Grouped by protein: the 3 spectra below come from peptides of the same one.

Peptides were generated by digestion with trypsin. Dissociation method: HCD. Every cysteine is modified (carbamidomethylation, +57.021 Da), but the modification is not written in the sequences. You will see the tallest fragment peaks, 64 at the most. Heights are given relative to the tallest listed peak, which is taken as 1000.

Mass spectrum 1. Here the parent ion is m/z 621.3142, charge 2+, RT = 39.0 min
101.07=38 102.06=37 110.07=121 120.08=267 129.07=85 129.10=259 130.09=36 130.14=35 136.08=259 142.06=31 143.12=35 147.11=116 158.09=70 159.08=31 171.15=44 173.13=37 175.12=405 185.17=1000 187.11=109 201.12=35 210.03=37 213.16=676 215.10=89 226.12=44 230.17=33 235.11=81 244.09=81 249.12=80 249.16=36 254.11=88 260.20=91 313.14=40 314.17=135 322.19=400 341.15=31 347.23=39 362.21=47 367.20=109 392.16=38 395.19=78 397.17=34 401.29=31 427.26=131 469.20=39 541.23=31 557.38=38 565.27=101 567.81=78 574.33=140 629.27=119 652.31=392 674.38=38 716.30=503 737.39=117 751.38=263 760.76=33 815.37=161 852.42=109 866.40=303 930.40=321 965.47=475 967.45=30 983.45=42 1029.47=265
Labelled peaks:
185.17,a2
213.16,b2
716.30,y6
965.47,y9-CH4SO
175.12,y1
652.31,y6-CH4SO
930.40,y8
866.40,y8-CH4SO
1029.47,y9
751.38,y7-CH4SO
136.08,Imm-Y
815.37,y7
314.17,int. VVD
427.26,b4
629.27,y5
187.11,int. VS
565.27,y5-CH4SO
215.10,int. VD
158.09,y1-NH3
Candidate sequences: {"LVVDVSGSM(ox)YR": "99%"}

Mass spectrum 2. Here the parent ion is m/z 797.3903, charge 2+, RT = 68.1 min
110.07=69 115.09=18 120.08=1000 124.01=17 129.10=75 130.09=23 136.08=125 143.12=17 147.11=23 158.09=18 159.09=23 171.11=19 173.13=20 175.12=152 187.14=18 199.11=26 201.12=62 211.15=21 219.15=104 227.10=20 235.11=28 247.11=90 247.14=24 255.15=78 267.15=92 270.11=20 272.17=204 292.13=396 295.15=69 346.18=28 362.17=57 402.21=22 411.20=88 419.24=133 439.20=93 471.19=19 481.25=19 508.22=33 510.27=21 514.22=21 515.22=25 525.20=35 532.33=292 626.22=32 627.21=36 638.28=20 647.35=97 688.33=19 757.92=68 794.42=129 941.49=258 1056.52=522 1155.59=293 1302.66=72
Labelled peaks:
120.08,Imm-F
1056.52,y8
292.13,b3
1155.59,y9
532.33,y4
941.49,y7
272.17,y2
175.12,y1
419.24,y3
794.42,y6
219.15,int. FV-CO
647.35,y5
439.20,b4
267.15,int. FF-CO
411.20,a4
255.15,y2-NH3
1302.66,y10
295.15,int. FF
362.17,int. FVD
525.20,int. DFFD
247.14,int. FV
402.21,y3-NH3
158.09,y1-NH3
Candidate sequences: {"SGFFVDFFDIFPR": "99%"}

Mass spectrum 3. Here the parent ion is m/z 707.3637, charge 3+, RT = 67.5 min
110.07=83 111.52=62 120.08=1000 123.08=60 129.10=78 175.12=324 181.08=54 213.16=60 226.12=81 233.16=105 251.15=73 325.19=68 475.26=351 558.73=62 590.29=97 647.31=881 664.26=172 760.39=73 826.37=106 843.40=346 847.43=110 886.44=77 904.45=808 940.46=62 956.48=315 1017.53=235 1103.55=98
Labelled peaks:
120.08,Imm-F
647.31,y6
904.45,y9
475.26,y4
843.40,b8
175.12,y1
956.48,b9
1017.53,y10
847.43,y8
826.37,b8-NH3
1103.55,b10
590.29,y5
226.12,int. PQ
886.44,y9-H2O
760.39,y7
325.19,int. PQV
Candidate sequences: {"DPQVNAFAIFIGSLGDQATR": "99%"}

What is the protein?
von Willebrand factor A domain-containing protein 8 (VWA8, A3KMH1, Homo sapiens).